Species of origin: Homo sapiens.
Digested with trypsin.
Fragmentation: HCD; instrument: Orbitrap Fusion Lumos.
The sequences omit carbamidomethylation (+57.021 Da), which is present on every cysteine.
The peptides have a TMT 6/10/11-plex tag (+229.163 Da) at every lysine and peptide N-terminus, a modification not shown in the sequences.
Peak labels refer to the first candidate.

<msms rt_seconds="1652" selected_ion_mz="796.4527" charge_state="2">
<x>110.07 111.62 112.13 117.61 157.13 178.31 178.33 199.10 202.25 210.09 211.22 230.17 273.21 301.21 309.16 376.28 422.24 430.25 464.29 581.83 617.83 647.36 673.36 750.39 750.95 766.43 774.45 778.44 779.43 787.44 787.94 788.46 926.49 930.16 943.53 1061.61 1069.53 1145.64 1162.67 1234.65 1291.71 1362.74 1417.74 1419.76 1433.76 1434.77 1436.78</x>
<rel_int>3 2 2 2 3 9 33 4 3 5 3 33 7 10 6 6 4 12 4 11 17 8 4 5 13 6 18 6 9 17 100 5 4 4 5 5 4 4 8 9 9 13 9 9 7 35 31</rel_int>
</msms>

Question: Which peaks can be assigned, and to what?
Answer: y1 = 376.28 | y7 = 1061.61 | y8 = 1162.67 | y8++ = 581.83 | y9 = 1291.71 | b1 = 301.21 | b2 = 430.25 | b5 = 673.36 | b7 = 943.53 | y4-NH3 = 788.46 | y8-NH3 = 1145.64 | b7-NH3 = 926.49 | a1 = 273.21 | precursor-H2O++ = 787.44 | precursor-NH3++ = 787.94 | cleaved tag = 230.17

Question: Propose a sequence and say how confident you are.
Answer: AETAANRICK
Estimated confidence: near certain

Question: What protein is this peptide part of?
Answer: Alpha-actinin-1 (ACTN1, P12814), residues 255 to 264 (other genes whose proteins hold it: 3).

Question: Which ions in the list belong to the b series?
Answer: b1, b2, b5 and b7.